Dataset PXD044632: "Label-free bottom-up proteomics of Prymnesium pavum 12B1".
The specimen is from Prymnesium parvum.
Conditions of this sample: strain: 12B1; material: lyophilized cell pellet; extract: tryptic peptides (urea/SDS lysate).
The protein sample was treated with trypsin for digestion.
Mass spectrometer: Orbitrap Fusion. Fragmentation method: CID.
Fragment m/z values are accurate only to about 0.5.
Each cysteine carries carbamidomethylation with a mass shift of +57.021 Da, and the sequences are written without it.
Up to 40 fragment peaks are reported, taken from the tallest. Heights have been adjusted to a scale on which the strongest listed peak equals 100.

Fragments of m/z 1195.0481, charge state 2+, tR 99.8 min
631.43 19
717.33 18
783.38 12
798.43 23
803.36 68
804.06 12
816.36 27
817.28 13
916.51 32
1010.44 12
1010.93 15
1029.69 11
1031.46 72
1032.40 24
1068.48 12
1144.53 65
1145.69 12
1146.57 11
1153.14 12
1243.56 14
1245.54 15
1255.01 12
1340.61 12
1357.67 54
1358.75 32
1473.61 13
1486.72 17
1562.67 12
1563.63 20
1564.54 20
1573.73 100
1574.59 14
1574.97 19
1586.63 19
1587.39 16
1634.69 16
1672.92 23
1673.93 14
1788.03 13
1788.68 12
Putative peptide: SEDQAADVSEGGVIDLGDVDEIR
Confidence in the match: 0.99
Modifications: none | Formula: C97H157N27O43 | Theoretical neutral mass: 2388.0929 Da | Precursor mass error: -4.7 ppm | Matched intensity: 77% | Cleavages seen: 12 of 22 | Species: Prymnesium parvum | Neutral mass: 2388.082 Da | Order taken from the database: S1-D3, Q4-A6, G17-D18, V19-R23
Peak labels: 1573.73 y15, 1031.46 y9, 803.36 y7, 1144.53 y10, 1357.67 y13, 1358.75 y13 isotope, 916.51 y8, 816.36 b8, 1032.40 b10, 798.43 b8-H2O, 1672.92 y16, 631.43 y5, 1586.63 b16, 717.33 b7, 1486.72 y14, 1245.54 b13, 1574.59 y15 isotope, 1243.56 y11, 1673.93 y16 isotope, 817.28 b8 isotope, 1473.61 b15, 1788.03 y17, 1145.69 y10 isotope, 1340.61 b14-H2O or y13-NH3, 1029.69 y20++